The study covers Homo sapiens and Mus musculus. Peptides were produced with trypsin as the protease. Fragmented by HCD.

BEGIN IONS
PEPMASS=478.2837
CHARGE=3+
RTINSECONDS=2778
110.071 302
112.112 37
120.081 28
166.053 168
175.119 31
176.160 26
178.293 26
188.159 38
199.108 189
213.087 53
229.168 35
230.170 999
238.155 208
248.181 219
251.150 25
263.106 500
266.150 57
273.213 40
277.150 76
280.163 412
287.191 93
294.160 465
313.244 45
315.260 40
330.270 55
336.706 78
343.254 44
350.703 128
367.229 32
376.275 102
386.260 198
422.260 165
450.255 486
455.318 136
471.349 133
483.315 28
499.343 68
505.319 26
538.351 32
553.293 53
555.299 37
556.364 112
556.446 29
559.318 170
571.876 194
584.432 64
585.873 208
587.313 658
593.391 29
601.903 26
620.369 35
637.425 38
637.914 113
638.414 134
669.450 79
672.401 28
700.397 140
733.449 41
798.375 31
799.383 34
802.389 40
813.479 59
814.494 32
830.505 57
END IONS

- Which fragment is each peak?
  H immonium at 110.07; y1 at 166.05; y2-64 at 199.11; whole tag at 230.17; int. HL at 251.15; y2 at 263.11; b1 at 287.19; b3^2 at 294.16; b4^2 at 350.70; y4^2 at 367.23; a2 at 422.26; b2 at 450.26; int. K(tmt)P at 455.32; int. LK(tmt) at 471.35; y3-64 at 556.36; a3 at 559.32; int. LLK(tmt) at 584.43; b6^2 at 585.87; b3 at 587.31; y3 at 620.37; y4-64 at 669.45; a4 at 672.40; b4 at 700.40; y4 at 733.45; b5 at 813.48

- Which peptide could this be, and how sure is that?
  (tmt)-GYHLLK(tmt)PM(ox)
Probability: 0.99
Lower-ranked matches: n/a

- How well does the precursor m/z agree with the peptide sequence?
  Using the theoretical m/z of 478.2844, one obtains an error of -1.5 ppm.

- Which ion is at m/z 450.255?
  It is b2 at m/z 450.255: the first 2 residues (GY), charge 1+.